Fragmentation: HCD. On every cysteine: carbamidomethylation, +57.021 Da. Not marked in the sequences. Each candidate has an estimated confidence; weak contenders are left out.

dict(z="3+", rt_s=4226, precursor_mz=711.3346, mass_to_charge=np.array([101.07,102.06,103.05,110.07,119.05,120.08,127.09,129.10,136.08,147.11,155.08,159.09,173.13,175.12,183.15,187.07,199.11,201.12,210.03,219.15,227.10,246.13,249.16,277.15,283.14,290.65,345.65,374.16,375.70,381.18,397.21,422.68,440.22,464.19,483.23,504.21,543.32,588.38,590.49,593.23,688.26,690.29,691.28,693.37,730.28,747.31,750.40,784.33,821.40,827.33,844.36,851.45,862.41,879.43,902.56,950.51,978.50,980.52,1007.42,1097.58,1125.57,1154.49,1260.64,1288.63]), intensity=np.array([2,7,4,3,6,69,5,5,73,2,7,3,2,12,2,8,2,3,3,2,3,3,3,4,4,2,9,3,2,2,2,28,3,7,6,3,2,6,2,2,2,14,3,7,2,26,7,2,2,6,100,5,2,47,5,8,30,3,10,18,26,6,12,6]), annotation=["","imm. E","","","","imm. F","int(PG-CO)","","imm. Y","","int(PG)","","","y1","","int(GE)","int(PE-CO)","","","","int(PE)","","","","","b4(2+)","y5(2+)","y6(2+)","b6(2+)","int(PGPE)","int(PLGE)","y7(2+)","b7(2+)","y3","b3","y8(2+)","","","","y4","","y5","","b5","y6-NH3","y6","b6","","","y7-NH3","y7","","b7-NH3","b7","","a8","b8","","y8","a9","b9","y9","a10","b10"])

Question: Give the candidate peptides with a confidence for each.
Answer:
- RYYPLGEVFYPGPECER, 0.99